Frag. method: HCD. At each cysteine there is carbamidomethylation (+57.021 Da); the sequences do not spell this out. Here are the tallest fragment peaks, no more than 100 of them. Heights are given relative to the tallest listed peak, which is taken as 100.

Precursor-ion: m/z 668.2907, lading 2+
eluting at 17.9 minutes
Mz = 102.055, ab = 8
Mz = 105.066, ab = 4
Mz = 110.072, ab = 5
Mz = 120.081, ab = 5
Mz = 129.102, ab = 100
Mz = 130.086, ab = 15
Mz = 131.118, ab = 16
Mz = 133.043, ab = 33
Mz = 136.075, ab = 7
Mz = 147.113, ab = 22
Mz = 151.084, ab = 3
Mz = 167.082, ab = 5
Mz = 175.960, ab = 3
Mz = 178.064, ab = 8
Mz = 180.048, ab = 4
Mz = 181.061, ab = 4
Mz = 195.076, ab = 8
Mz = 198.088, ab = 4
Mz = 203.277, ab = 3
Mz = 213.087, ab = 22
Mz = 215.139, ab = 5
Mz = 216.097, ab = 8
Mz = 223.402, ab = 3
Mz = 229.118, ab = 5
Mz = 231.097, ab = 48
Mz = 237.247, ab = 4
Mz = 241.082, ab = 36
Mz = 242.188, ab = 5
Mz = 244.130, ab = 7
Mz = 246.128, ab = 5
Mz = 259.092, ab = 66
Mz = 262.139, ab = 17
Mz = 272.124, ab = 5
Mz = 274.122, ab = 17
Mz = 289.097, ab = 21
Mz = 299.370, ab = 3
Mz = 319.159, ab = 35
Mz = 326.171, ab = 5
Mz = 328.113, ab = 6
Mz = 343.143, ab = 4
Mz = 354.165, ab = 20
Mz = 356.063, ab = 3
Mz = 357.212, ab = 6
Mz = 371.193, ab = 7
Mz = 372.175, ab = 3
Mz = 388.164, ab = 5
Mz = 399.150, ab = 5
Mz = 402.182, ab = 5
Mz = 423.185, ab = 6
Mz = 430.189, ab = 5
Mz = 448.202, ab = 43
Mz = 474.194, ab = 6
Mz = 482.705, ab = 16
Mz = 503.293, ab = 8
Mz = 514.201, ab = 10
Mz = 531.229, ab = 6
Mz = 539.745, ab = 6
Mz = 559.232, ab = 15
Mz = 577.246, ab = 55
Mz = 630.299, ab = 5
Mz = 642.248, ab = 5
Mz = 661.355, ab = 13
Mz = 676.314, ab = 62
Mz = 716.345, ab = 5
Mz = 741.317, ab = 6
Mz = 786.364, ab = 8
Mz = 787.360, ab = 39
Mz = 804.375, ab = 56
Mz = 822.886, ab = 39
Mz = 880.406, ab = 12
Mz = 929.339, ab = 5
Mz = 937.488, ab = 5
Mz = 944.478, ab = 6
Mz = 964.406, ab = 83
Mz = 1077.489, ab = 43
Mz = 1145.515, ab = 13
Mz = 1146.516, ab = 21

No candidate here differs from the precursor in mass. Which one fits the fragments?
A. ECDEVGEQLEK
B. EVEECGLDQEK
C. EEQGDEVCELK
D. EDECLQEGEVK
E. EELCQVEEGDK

EELCQVEEGDK, listed as E. Counting the matched b and y ions gives 1 for A, 2 for B, 3 for C, 1 for D and 12 for E.

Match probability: 0.99
Fragment ions: 102.06 is a1, 129.10 is y1-H2O, 130.09 is y1-NH3, 133.04 is imm. C(cam), 147.11 is y1, 229.12 is int(VE), 231.10 is a2, 241.08 is b2-H2O, 244.13 is y2-H2O, 246.13 is int(LC-CO), 259.09 is b2, 262.14 is y2, 274.12 is int(LC), 289.10 is int(CQ), 319.16 is y3, 354.17 is b3-H2O, 372.18 is b3, 388.16 is int(CQV), 402.18 is int(LCQ), 430.19 is y4-H2O, 448.20 is y4, 474.19 is y8-NH3²⁺, 482.71 is y8²⁺, 514.20 is b4-H2O, 559.23 is y5-H2O, 577.25 is y5, 642.25 is b5-H2O, 676.31 is y6, 741.32 is b6-H2O, 786.36 is y7-H2O, 804.38 is y7, 964.41 is y8, 1077.49 is y9